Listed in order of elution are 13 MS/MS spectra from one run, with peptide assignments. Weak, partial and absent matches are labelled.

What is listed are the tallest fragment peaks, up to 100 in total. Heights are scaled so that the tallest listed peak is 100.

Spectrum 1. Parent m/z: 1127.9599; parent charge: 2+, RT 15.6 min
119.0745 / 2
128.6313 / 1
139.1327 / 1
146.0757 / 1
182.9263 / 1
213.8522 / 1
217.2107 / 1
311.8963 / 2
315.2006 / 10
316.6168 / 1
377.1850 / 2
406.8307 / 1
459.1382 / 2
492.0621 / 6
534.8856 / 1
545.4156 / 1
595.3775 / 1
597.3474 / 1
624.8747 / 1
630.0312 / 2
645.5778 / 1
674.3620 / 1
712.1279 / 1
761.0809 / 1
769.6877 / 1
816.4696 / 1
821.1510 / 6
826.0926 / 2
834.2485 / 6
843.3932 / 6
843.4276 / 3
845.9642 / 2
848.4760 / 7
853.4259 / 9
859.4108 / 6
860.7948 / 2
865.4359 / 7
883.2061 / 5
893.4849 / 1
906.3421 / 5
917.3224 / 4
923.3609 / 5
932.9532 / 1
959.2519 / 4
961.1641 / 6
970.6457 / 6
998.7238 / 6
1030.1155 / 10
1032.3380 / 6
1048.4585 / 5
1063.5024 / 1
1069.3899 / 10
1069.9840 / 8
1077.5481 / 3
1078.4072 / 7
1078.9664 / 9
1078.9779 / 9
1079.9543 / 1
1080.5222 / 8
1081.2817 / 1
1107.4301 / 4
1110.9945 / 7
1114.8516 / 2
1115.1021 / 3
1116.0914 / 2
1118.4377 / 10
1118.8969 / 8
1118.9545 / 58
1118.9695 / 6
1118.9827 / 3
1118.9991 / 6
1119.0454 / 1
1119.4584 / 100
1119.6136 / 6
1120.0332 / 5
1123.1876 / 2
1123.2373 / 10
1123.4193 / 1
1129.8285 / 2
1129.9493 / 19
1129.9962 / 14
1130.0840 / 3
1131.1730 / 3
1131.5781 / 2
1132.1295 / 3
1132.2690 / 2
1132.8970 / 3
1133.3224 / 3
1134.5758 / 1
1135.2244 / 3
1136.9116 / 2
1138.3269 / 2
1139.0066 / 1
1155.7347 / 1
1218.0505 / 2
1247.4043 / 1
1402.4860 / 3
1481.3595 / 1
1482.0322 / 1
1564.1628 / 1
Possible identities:
1. ES(+79.97)LSTHTSPSQS(+79.97)PNSVHGSR (15%)
2. ESLS(+79.97)THTSPSQS(+79.97)PNSVHGSR (10%)
3. ESLSTHTSPS(+79.97)QS(+79.97)PNSVHGSR (10%)
4. ESLSTHTS(+79.97)PSQS(+79.97)PNSVHGSR (5%)
Observed mass: 2253.905 Da
Peak identities (best match): 853.43 = y8, 923.36 = b8, 1078.97 = p-H3PO4++, 1107.43 = b10, 1118.95 = p-H2O++, 1119.46 = p-NH3++, 1402.49 = b12

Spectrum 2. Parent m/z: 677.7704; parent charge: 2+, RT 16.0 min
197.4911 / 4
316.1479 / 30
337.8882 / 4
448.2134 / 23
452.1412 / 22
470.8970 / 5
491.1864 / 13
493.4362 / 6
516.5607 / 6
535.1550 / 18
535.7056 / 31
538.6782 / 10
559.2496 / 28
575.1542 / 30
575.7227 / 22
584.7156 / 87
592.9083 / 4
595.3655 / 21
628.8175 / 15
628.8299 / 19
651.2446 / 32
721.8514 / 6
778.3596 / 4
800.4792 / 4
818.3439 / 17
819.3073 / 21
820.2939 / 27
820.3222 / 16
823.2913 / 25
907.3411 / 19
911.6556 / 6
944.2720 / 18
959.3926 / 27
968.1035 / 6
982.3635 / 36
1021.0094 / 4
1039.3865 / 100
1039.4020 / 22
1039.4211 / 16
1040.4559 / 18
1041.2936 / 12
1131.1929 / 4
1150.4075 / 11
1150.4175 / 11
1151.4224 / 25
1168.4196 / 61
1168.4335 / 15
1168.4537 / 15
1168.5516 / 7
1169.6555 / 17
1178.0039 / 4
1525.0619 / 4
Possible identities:
1. SVEGYY(+79.97)QESGR (95%)
Mass error: +1.8 ppm
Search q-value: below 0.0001
Observed mass: 1353.526 Da
Peak identities: 316.15 = b3, 448.21 = y4, 535.16 = int. YY(+79.97)Q, 559.25 = y5-NH3, 575.72 = y9-H2O++, 584.72 = y9++, 819.31 = y6, 907.34 = b7, 982.36 = y7, 1039.39 = y8, 1150.42 = y9-H2O, 1151.42 = y9-NH3, 1168.43 = y9

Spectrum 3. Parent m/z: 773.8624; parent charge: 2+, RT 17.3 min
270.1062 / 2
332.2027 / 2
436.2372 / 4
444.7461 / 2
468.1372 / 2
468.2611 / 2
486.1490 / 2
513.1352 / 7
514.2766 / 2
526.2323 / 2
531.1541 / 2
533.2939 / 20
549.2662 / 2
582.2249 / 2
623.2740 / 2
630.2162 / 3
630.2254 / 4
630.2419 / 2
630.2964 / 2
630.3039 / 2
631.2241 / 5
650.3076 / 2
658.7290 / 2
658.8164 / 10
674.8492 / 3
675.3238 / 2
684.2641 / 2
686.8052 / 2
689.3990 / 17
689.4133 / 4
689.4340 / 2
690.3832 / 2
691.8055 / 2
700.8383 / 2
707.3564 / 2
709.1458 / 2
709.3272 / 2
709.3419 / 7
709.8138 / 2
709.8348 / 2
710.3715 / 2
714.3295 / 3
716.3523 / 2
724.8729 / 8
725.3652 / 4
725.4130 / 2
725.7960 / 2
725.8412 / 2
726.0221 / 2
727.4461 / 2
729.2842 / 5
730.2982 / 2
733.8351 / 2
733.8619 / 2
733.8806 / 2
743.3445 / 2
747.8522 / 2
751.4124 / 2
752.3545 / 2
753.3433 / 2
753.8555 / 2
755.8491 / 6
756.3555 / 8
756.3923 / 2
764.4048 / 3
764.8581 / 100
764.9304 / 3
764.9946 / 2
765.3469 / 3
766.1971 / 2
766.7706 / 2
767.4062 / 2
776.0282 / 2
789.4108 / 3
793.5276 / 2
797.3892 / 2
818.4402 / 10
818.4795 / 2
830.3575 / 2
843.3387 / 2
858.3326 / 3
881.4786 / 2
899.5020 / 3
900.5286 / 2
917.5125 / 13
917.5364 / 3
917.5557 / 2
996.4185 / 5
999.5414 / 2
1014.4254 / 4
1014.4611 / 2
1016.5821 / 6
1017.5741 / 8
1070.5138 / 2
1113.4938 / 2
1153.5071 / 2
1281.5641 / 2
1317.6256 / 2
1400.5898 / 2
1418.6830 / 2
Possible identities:
1. ETGY(+79.97)VVERPSTTK (99%)
Mass error: +1.7 ppm
Observed mass: 1545.710 Da
Peak identities: 270.11 = b3-H2O, 436.24 = y4, 513.14 = b4-H2O, 531.15 = b4, 533.29 = y5, 630.22 = b5, 630.30 = y10++, 650.31 = y11-NH3++, 658.82 = y11++, 689.40 = y6, 691.81 = b12-H2O++, 700.84 = y12-NH3++, 709.34 = y12++, 724.87 = p-H3PO4++, 729.28 = b6, 764.86 = p-H2O++, 765.35 = p-NH3++, 818.44 = y7, 858.33 = b7, 899.50 = y8-H2O, 917.51 = y8, 996.42 = b8-H2O, 999.54 = y9-NH3, 1014.43 = b8, 1016.58 = y9, 1281.56 = b11-H2O, 1400.59 = b12

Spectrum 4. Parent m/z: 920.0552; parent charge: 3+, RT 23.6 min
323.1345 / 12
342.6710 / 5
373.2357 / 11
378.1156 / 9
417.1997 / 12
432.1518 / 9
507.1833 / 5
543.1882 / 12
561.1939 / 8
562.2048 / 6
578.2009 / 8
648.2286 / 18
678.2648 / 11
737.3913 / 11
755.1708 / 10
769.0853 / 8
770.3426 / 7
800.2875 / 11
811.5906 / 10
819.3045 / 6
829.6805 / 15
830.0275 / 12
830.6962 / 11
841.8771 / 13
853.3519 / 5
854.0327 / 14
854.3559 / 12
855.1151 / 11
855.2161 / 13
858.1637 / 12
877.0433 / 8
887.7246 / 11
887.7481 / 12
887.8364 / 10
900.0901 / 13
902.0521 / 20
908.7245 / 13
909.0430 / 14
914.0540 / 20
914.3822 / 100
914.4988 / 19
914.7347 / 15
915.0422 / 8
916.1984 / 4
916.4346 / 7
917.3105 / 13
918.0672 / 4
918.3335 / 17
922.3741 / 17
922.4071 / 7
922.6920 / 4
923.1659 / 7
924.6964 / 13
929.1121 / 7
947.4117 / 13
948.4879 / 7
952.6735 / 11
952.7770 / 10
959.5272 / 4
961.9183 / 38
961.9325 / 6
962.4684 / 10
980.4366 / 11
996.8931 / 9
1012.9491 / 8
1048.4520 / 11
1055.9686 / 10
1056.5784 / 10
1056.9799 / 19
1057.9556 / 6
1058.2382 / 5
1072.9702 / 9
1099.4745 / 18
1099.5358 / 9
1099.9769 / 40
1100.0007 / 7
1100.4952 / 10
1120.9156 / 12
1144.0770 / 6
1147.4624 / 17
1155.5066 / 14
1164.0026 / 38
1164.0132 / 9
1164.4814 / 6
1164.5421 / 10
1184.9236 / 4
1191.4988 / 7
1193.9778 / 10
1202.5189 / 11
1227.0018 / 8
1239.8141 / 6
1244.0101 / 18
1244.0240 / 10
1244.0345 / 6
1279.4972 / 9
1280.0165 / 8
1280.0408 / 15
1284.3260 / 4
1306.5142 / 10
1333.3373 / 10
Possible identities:
1. EAAC(+57.02)ESSTPSWASDHNY(+79.97)NAVKPEK (90%)
Mass error: +2.2 ppm
Observed mass: 2757.144 Da
Peak identities: 432.15 = b4, 543.19 = b5-H2O, 561.19 = b5, 648.23 = b6, 829.68 = y21+++, 853.35 = y22+++, 961.92 = y16++, 1055.97 = y18++, 1099.47 = y19++, 1099.98 = y19++ 13C, 1120.92 = b20-NH3++, 1164.00 = y20++, 1244.01 = y21++, 1306.51 = b23++

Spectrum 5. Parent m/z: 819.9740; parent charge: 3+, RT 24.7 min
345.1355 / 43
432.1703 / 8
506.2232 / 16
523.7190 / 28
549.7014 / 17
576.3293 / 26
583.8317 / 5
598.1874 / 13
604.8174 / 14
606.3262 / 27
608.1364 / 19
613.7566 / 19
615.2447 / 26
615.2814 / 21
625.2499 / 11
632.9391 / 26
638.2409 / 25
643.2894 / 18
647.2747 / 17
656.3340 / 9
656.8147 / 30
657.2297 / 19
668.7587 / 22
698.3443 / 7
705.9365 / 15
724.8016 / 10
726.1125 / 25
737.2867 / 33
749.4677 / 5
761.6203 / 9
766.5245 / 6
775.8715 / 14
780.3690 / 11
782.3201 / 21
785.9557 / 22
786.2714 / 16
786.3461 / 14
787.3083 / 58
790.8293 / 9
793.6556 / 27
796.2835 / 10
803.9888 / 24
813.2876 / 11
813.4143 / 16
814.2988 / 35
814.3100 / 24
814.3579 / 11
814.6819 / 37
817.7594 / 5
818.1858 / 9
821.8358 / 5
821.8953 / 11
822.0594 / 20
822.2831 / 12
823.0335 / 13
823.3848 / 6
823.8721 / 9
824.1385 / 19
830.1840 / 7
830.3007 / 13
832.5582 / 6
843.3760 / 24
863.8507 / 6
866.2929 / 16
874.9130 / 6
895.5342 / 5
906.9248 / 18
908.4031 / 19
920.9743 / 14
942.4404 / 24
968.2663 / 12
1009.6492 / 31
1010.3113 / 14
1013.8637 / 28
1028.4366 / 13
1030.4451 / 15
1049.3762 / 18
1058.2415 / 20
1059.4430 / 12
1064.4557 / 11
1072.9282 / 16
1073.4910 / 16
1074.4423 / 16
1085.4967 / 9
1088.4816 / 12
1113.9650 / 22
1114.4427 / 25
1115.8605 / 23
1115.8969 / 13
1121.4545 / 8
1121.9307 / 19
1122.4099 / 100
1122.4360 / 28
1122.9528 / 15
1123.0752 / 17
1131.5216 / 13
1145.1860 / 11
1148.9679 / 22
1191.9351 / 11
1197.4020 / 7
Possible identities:
1. SQESGY(+79.97)YDRMDY(+79.97)EDDRLR (65%)
2. SQESGYY(+79.97)DRMDY(+79.97)EDDRLR (20%)
Observed mass: 2456.900 Da
Peak identities (best match): 345.14 = b3, 432.17 = b4, 523.72 = y7++, 638.24 = y9-NH3++, 724.80 = y10++, 782.32 = y11++, 787.31 = p-H3PO4+++, 814.30 = p-NH3+++, 863.85 = y12++, 1010.31 = b8, 1013.86 = y14++, 1028.44 = y7-H2O, 1121.93 = y16++, 1122.44 = y16++ 13C

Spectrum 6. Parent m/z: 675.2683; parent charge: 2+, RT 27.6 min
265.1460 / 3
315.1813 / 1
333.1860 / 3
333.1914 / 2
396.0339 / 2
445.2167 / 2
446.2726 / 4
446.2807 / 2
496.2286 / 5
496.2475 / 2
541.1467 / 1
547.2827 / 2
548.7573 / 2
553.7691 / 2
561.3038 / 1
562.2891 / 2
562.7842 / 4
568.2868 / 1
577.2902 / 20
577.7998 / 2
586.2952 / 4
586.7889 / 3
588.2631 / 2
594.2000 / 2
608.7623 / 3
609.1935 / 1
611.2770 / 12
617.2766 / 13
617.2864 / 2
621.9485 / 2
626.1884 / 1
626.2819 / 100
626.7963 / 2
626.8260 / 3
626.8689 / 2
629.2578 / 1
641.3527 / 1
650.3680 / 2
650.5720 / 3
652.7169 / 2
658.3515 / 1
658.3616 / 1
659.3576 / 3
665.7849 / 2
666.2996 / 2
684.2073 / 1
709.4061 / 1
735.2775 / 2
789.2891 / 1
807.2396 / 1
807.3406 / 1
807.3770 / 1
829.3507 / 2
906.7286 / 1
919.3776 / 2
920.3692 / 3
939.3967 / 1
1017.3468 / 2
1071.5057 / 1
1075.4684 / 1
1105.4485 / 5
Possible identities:
1. S(+79.97)SRGGS(+79.97)PDLWK (75%)
2. SS(+79.97)RGGS(+79.97)PDLWK (25%)
Observed mass: 1348.522 Da
Peak identities (best match): 315.18 = y2-H2O, 333.19 = y2, 446.27 = y3, 561.30 = y4, 594.20 = b6-H3PO4, 626.28 = p-H3PO4++, 658.35 = y5, 807.34 = y6-H2O, 919.38 = b9-H3PO4, 939.40 = y8, 1017.35 = b9, 1105.45 = b10-H3PO4

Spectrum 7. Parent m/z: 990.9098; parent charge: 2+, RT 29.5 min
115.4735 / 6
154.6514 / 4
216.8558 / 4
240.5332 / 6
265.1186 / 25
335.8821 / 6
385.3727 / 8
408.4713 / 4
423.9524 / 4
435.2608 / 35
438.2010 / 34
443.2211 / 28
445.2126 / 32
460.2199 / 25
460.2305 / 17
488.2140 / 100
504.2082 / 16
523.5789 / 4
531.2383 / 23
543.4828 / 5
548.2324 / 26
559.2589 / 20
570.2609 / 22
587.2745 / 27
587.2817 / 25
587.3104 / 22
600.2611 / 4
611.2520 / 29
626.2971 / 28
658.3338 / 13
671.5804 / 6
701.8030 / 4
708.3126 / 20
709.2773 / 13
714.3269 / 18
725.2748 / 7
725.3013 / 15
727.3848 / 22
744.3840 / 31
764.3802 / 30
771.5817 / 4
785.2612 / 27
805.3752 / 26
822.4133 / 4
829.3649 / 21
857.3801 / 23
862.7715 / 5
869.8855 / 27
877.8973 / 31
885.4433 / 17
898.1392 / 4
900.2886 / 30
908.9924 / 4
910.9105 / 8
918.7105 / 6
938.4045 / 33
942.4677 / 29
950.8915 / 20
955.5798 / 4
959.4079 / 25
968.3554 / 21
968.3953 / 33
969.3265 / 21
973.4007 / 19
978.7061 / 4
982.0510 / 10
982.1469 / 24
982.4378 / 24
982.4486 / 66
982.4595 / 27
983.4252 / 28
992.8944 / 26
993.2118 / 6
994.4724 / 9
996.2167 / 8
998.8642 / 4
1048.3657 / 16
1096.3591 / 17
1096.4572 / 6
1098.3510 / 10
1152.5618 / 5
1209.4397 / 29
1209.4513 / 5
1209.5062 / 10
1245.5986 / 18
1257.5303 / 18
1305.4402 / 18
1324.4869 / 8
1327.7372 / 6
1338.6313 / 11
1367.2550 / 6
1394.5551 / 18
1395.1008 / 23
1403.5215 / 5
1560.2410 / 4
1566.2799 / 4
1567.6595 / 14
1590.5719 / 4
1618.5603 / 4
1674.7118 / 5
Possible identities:
1. MQEVVANLQY(+79.97)DDGSGM(+15.99)K (90%)
Mass error: +2.2 ppm
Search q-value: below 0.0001
Observed mass: 1979.805 Da
Peak identities: 438.20 = y4, 460.22 = a4, 488.21 = b4, 570.26 = b5-NH3, 587.28 = b5, 658.33 = b6, 725.27 = y7, 885.44 = b8, 1096.36 = y9, 1209.45 = y10, 1394.56 = y12

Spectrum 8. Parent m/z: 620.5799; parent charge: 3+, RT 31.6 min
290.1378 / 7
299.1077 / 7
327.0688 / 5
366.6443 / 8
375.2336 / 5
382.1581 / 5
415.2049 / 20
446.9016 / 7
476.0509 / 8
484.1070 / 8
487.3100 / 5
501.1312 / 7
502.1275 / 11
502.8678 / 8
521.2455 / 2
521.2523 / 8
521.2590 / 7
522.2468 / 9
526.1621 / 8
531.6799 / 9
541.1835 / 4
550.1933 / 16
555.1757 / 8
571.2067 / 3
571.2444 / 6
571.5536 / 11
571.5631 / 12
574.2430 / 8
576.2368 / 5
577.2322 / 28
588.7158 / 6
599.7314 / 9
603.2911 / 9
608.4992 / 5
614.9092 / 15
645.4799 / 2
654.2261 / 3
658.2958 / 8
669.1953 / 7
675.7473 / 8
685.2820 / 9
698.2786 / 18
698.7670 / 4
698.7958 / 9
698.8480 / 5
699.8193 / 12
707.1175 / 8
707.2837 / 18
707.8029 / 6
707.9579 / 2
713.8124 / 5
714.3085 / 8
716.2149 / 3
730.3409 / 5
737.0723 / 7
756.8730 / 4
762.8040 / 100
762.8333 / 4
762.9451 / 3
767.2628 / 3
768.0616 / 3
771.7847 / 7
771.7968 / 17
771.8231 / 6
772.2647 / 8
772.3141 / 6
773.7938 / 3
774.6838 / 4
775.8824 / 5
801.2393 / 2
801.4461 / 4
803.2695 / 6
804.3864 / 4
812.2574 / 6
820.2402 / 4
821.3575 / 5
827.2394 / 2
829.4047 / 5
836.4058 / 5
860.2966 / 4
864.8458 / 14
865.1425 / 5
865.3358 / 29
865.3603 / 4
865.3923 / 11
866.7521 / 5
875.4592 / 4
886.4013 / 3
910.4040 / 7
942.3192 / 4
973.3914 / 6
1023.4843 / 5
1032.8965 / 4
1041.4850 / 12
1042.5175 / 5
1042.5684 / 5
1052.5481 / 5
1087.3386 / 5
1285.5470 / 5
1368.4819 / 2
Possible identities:
1. MWEEY(+79.97)PDVY(+79.97)GVRR (99%)
Mass error: +1.5 ppm
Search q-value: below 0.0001
Observed mass: 1858.718 Da
Peak identities: 415.20 = y6++, 487.31 = y4, 521.25 = y8++, 614.91 = p-NH3+++, 698.28 = y10-H2O++, 698.77 = y10-NH3++, 707.28 = y10++, 730.34 = y5, 762.80 = y11-H2O++, 771.80 = y11++, 801.24 = b5-H2O, 829.40 = y6, 864.85 = y12++, 1023.48 = y8-H2O, 1041.49 = y8

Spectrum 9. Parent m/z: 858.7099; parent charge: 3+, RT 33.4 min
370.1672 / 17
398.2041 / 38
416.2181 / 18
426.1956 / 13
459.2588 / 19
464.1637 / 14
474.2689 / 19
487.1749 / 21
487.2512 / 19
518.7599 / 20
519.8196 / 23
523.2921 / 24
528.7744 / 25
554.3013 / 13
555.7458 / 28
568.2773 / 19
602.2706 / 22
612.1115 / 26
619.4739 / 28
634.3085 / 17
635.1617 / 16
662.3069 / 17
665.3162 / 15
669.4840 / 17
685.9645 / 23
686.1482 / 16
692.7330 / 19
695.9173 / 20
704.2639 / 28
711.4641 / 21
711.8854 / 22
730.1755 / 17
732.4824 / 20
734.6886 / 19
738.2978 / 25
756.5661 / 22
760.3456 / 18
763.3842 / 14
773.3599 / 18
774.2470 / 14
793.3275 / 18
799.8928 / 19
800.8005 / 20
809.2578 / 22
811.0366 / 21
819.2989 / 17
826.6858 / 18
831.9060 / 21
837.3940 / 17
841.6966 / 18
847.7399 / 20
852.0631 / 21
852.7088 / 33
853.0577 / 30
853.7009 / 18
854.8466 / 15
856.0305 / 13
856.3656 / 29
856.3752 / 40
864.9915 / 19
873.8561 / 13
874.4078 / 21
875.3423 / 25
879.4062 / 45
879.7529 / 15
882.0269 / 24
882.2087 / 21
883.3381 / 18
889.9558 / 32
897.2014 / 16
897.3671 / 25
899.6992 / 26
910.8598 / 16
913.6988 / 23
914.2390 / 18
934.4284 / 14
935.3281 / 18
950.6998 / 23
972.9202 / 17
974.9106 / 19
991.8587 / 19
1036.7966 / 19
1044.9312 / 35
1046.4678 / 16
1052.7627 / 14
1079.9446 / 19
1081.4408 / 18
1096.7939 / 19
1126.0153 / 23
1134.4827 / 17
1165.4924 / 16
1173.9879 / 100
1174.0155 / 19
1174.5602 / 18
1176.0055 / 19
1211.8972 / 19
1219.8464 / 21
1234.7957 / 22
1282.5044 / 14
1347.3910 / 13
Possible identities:
1. VQSTAFFSGDQASTDKEEDY(+79.97)IR (45%)
2. VQSTAFFSGDQAS(+79.97)TDKEEDYIR (10%)
3. VQSTAFFSGDQAST(+79.97)DKEEDYIR (5%)
Observed mass: 2573.108 Da
Peak identities (best match): 398.20 = b4-H2O, 416.22 = b4, 459.26 = a5, 487.25 = b5, 634.31 = b6, 763.38 = b7-H2O, 852.71 = p-H2O+++, 897.37 = y15++, 1079.94 = y18++, 1165.49 = y20-NH3++, 1173.99 = y20++

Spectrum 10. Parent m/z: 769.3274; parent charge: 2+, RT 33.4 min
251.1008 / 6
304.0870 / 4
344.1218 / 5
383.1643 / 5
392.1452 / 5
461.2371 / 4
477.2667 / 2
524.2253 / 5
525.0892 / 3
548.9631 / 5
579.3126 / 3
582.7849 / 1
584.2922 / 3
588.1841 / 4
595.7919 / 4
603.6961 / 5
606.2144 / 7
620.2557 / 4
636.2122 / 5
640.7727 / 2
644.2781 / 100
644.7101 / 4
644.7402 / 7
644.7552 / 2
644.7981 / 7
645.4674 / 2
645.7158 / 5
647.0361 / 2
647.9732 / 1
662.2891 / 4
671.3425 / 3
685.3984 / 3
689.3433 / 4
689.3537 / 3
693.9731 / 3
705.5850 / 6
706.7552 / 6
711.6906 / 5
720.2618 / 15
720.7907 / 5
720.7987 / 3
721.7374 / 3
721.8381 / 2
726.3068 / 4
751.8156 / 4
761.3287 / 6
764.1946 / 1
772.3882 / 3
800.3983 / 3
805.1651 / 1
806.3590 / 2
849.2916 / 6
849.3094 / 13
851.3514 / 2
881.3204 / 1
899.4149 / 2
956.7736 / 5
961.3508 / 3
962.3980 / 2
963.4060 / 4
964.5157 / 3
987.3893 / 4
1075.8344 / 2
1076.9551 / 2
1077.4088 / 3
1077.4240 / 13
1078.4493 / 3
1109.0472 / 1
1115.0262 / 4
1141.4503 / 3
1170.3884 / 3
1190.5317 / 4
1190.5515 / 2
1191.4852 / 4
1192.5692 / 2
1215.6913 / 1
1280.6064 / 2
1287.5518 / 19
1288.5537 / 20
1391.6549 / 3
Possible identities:
1. SYPLDLEGGSEY(+79.97)K (98%)
Mass error: +1.1 ppm
Observed mass: 1536.640 Da
Peak identities: 251.10 = b2, 461.24 = b4, 606.21 = y4, 644.28 = y11++, 671.34 = b6-H2O, 689.35 = b6, 720.26 = y6, 800.40 = b7-H2O, 849.31 = y7, 962.40 = y8, 1077.41 = y9, 1287.55 = y11, 1288.55 = y11 13C

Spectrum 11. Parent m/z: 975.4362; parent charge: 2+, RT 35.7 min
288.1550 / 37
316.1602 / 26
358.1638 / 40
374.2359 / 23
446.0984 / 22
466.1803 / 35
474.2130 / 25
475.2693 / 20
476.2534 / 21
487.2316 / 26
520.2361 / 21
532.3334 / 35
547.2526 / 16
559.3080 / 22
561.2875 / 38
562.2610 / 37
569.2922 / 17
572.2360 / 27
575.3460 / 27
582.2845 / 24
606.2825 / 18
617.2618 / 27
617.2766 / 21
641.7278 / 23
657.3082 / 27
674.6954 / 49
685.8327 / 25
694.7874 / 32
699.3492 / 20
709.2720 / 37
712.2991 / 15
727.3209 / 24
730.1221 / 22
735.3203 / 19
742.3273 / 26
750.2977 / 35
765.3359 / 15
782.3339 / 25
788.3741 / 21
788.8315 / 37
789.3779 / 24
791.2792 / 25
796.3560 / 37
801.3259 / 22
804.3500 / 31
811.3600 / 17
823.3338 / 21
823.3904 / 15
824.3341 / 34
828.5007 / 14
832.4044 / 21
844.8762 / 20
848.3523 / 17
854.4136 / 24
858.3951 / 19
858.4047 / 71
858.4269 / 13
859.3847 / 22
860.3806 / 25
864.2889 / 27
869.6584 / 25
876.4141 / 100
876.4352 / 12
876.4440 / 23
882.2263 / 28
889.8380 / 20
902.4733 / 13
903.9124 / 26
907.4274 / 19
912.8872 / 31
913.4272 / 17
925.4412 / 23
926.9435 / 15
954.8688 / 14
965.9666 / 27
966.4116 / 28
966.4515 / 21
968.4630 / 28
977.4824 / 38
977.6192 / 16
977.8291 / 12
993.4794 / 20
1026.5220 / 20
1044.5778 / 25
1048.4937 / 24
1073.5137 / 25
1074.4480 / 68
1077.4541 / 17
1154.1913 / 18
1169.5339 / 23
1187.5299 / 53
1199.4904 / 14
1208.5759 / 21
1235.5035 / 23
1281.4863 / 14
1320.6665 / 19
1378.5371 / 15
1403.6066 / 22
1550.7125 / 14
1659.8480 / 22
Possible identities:
1. MTGGVTSELPETEY(+79.97)SLR (85%)
Mass error: +4.6 ppm
Observed mass: 1948.858 Da
Peak identities: 547.25 = b6, 848.35 = y6, 858.40 = b9-H2O, 859.38 = y15++, 876.41 = b9, 1074.45 = y8, 1187.53 = y9, 1403.61 = y11

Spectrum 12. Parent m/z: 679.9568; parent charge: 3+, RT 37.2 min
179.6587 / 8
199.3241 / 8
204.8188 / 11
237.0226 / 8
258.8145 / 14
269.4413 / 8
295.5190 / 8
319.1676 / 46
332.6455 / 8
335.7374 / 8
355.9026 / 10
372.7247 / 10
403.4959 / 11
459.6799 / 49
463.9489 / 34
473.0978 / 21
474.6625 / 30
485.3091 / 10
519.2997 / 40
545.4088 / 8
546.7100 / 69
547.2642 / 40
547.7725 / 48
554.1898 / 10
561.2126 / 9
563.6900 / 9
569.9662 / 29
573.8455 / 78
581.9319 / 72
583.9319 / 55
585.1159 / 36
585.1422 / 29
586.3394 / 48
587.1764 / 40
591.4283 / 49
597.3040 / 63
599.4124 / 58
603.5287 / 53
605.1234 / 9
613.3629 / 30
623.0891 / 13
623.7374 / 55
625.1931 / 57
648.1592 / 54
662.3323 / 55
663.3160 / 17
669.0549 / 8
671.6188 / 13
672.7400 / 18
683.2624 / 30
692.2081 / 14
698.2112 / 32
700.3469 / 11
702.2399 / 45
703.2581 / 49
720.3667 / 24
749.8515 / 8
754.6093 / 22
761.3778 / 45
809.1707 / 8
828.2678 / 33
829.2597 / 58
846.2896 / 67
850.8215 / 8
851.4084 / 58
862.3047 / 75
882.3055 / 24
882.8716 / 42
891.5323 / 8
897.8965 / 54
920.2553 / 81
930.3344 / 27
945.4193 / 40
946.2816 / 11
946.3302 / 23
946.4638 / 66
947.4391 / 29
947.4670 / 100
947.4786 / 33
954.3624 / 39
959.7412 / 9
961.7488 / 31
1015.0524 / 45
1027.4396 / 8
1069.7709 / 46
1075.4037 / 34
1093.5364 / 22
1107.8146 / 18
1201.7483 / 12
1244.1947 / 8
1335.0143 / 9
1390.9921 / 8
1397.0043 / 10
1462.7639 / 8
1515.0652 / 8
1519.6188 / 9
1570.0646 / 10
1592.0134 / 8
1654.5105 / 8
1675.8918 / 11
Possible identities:
1. QDY(+79.97)DLMVFPESDSQKR (90%)
Mass error: -3.2 ppm
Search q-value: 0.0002
Observed mass: 2036.849 Da
Peak identities: 547.26 = y9++, 585.12 = b4-NH3, 662.33 = y11++, 698.21 = b5-NH3, 720.37 = y6, 828.27 = b6-H2O, 829.26 = b6-NH3, 846.29 = b6, 897.90 = y14++, 946.46 = y8, 1075.40 = b8-NH3, 1093.54 = y9

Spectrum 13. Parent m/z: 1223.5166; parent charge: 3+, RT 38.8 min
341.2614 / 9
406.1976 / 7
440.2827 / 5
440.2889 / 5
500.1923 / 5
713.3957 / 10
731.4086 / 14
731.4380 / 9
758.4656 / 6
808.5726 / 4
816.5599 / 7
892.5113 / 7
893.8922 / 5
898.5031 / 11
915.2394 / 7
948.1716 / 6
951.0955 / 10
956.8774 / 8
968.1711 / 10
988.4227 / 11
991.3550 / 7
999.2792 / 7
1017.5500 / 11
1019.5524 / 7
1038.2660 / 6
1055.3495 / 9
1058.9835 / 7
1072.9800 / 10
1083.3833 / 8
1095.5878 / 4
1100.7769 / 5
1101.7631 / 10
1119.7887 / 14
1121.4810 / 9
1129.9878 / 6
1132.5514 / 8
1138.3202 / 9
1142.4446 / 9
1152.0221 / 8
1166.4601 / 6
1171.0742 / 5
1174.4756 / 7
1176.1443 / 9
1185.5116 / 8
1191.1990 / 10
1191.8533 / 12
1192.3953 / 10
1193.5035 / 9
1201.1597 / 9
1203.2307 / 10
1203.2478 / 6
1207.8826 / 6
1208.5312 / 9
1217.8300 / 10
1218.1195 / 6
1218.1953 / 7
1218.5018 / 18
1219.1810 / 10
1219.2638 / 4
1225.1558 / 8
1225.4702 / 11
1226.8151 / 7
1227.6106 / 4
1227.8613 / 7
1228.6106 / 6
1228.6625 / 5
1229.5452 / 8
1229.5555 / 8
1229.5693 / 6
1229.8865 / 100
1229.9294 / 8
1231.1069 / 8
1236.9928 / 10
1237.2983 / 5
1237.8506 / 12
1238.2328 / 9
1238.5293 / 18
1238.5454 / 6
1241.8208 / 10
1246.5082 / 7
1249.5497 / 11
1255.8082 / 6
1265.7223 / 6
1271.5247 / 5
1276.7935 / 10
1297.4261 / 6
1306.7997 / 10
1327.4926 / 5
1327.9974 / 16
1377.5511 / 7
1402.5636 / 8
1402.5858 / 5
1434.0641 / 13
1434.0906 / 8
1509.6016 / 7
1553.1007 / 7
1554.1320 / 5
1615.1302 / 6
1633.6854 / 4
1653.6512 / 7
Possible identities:
1. AALLAQYADVTDEEDEADEKDDSGATT(+79.97)MNIGSDK (25%)
2. AALLAQYADVTDEEDEADEKDDSGAT(+79.97)TMNIGSDK (20%)
3. AALLAQYADVTDEEDEADEKDDS(+79.97)GATTMNIGSDK (5%)
Observed mass: 3667.528 Da
Peak identities (best match): 406.20 = y4, 440.29 = b5, 713.40 = b7-H2O, 731.41 = b7, 1174.48 = y11, 1217.83 = p-NH3+++, 1434.06 = y26++, 1509.60 = b28-H2O++, 1615.13 = y29++

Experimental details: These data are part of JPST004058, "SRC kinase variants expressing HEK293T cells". Organism: Homo sapiens. Sample details: strain: HEK293T; material: cell lysate; extract: TiO2 phosphopeptide enrichment. For digestion, trypsin was used.